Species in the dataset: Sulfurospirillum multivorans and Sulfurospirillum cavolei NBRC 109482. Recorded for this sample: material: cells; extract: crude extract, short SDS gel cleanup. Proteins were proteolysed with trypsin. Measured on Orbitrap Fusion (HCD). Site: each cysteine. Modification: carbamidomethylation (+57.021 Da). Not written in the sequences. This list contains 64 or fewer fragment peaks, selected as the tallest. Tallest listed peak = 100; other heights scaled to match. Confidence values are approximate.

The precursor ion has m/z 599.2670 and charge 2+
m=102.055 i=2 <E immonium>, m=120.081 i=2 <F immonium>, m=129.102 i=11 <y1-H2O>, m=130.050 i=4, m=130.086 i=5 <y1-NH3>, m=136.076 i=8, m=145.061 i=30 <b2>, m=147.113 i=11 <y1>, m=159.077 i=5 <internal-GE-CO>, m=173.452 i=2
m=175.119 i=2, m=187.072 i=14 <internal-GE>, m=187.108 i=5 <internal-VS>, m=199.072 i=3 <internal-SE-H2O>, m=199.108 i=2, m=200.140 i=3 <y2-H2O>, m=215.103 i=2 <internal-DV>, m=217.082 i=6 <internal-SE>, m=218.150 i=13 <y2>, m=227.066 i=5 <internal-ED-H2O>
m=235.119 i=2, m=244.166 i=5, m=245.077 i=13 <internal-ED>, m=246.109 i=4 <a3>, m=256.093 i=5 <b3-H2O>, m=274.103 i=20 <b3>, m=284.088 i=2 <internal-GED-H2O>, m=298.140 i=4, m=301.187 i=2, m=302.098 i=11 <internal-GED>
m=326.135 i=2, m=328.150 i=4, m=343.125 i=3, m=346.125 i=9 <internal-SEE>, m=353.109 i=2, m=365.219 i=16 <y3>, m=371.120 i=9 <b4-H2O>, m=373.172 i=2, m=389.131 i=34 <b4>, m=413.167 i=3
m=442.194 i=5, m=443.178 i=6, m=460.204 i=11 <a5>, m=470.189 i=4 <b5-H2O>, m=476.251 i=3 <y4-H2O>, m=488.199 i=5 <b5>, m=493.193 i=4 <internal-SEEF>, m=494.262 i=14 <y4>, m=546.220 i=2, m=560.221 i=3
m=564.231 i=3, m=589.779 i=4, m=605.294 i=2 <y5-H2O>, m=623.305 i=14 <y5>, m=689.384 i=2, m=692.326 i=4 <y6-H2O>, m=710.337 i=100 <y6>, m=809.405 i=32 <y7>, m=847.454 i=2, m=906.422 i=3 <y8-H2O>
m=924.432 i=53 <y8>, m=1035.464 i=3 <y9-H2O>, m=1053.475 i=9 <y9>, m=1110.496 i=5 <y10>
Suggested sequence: SGEDVSEEFAK
ID confidence: 0.99
Monoisotopic mass: 1196.5197 Da; Bond coverage: 10 of 10; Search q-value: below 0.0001; Organism: Sulfurospirillum multivorans; Observed mass: 1196.519 Da; Residues whose order the peaks leave open: none